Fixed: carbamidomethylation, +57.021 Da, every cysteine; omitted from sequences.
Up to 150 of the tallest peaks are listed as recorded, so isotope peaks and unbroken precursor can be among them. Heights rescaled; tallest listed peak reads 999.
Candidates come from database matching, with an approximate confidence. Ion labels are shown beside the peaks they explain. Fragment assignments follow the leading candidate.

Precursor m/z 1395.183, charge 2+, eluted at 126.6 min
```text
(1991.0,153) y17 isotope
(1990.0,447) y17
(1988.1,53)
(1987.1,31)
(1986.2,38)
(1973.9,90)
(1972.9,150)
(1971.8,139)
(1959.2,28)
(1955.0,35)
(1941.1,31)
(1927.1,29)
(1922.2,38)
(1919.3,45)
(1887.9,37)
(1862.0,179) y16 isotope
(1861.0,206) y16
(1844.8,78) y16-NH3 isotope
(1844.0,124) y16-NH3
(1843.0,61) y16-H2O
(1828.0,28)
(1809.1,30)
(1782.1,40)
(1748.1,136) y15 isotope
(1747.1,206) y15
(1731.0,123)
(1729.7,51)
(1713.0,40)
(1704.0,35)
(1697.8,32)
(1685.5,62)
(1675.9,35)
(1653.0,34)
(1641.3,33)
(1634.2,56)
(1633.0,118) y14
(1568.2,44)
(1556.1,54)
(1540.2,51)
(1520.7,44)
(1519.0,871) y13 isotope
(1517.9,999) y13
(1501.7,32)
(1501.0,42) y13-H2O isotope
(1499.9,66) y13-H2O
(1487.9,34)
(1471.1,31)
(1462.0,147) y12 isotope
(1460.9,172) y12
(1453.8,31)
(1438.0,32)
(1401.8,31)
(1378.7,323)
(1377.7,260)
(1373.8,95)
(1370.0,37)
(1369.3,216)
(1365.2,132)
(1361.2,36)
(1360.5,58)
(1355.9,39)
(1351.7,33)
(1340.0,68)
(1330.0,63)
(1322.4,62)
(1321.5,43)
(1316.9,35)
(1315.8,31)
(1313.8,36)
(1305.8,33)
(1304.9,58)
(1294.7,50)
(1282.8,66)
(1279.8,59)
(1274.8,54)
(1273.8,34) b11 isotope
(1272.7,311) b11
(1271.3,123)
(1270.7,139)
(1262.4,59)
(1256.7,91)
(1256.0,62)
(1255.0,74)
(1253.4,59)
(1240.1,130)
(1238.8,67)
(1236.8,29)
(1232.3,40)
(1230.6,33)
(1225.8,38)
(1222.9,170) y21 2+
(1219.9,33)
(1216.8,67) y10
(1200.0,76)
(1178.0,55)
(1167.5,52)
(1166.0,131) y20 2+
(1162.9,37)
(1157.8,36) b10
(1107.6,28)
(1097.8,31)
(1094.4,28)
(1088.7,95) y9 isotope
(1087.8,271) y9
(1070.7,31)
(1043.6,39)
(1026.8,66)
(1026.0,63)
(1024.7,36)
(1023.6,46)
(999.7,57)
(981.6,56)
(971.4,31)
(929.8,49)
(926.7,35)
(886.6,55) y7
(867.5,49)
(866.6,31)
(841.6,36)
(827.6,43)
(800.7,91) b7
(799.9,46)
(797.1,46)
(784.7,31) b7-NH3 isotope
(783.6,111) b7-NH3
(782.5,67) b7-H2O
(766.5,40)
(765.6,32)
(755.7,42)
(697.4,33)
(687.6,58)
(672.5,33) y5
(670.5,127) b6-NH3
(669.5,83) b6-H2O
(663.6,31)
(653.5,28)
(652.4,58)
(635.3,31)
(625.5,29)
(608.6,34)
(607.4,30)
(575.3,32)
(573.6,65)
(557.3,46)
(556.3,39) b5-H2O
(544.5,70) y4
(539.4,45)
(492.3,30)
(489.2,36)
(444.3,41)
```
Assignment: TMLNNIIENNDGPFENSTIQHIFK
Probability correct: 99%
PTMs: none; Protein match: Protein AroA(G) (aroA, P39912); Species: Bacillus subtilis; Precursor neutral mass: 2788.351 Da

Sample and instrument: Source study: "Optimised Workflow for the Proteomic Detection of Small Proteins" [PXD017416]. The specimen is from Bacillus subtilis subsp. subtilis str. 168. Digestion: trypsin. Tandem mass spectra were obtained by CID. Low-resolution MS/MS; allow 0.5 m/z on fragment masses.